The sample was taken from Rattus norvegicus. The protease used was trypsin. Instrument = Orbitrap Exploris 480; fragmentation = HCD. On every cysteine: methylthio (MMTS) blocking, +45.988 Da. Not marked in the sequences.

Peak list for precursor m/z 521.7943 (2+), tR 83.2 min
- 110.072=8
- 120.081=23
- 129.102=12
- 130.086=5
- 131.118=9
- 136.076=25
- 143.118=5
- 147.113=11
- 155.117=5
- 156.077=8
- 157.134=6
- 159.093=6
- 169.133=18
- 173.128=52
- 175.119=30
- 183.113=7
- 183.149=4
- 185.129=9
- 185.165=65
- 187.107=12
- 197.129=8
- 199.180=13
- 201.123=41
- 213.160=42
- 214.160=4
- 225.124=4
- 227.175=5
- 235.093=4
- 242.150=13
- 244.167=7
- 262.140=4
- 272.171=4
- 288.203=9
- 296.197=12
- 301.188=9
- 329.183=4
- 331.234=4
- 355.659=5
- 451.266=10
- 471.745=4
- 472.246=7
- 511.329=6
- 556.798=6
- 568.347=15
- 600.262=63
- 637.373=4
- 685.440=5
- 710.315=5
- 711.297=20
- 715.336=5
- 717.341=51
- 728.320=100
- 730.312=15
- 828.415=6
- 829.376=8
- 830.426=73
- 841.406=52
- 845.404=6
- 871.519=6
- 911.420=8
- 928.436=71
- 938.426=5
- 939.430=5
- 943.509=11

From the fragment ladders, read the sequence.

Charge 2+ and m/z 521.7943 put the neutral mass of the precursor at 1041.574 Da.

y ladder (C-terminus first), start = water + proton (19.018):
y1 147.113: +128.095 = K
y2 244.167: +97.054 = P
y3 301.188: +57.021 = G
y5 511.329: +210.141 = tentatively L/I + P, order unknown
y6 568.347: +57.018 = G
y7 717.341: +148.994 = C(+45.99)
y8 830.426: +113.085 = L/I
y9 943.509: +113.083 = L/I
From the final y ion to the whole peptide (MH+): 99.07 = V

Result: VLLCG<210.141>GPK, incomplete where a mass is shown. Read L as L or I.

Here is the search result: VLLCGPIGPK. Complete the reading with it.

Gap 210.141 -> PI (210.137)
Peptide mass: 1041.571 Da (calculated).

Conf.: confident
Assigned peaks:
| m/z | ion |
|---|---|
| 147.113 | y(1) |
| 244.167 | y(2) |
| 301.188 | y(3) |
| 511.329 | y(5) |
| 568.347 | y(6) |
| 717.341 | y(7) |
| 830.426 | y(8) |
| 943.509 | y(9) |
| 213.160 | b(2) |
| 129.102 | y(1)-H2O |
| 130.086 | y(1)-NH3 |
| 185.165 | a(2) |
Further peaks fit a co-eluting peptide: LSIQCYLR/2 at m/z 521.27, with y(1) 175.119, b(2) 201.123, y(2) 288.203, y(3) 451.266, y(4) 600.262, y(5) 728.320, y(6) 841.406, y(7) 928.436